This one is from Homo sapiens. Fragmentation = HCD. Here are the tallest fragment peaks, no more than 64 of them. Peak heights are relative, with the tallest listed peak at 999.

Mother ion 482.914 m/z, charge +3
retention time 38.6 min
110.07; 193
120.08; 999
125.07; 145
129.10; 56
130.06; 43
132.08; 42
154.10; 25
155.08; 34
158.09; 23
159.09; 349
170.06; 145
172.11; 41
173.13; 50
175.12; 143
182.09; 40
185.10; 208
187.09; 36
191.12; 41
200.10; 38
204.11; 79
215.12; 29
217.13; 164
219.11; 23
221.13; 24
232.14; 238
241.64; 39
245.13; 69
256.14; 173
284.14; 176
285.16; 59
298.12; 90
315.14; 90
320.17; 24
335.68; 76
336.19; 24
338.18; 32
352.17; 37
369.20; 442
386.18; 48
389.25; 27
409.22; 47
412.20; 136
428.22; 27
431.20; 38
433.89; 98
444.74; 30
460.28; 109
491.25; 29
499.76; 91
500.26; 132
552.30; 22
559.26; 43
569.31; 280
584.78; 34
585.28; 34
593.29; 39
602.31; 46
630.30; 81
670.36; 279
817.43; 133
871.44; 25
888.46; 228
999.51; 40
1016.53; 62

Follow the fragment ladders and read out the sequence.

The precursor at m/z 482.914 with charge 3+ has a neutral mass of 1445.720 Da.

y series, reading in from the C-terminus, initial value water plus a proton (19.018):
y1 175.12: +156.10 = R
y2 232.14: +57.02 = G
y3 369.20: +137.06 = H
y5 569.31: +200.11 = a mass that would fit L/I + S, or T + V
y6 670.36: +101.05 = T
y7 817.43: +147.07 = F
y8 888.46: +71.03 = A
y9 1016.53: +128.07 = Q
Spacing between the final y ion and MH+: 430.20 = a stretch of undetermined residues

The b series goes from the N-terminus, and its starting value is a proton (1.007):
b2 245.13: +244.12 = a mass that would fit F + P, or L/I + M
b4 559.26: +314.13 = a mass that would fit Q + W
b5 630.30: +71.04 = A

From b 245.13, y 1016.53 and the neutral mass: 186.07 = W

Result: <gap 244.12>WQAFT<gap 200.11>HGR, incomplete where a mass is shown.

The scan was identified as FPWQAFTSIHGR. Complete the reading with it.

FP weighs 244.121, for the gap of 244.12.
SI weighs 200.116, for the gap of 200.11.
Its calculated mass is 1445.720 Da, and the precursor gives 1445.720.

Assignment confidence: 0.99
Annotation: y1 (175.12), y2 (232.14), y3 (369.20), y3(2+) (185.10), y4(2+) (241.64), y5 (569.31), y5(2+) (285.16), y6 (670.36), y6(2+) (335.68), y7 (817.43), y7(2+) (409.22), y8 (888.46), y8(2+) (444.74), y9 (1016.53), y11(3+) (433.89), b2 (245.13), b4 (559.26), b5 (630.30), y1-NH3 (158.09), y2-NH3 (215.12), y3-NH3 (352.17), y8-NH3 (871.44), y9-H2O(2+) (499.76), y9-NH3(2+) (500.26), y10-NH3(2+) (593.29), a2 (217.13), a5 (602.31), QA-CO internal (172.11), AF-CO internal (191.12), QA internal (200.10), AF internal (219.11), PW-CO internal (256.14), PW internal (284.14), WQ internal (315.14), SIH-H2O internal (320.17), SIH internal (338.18), WQA internal (386.18), PWQ internal (412.20), imm. H (110.07), imm. F (120.08), imm. W (159.09)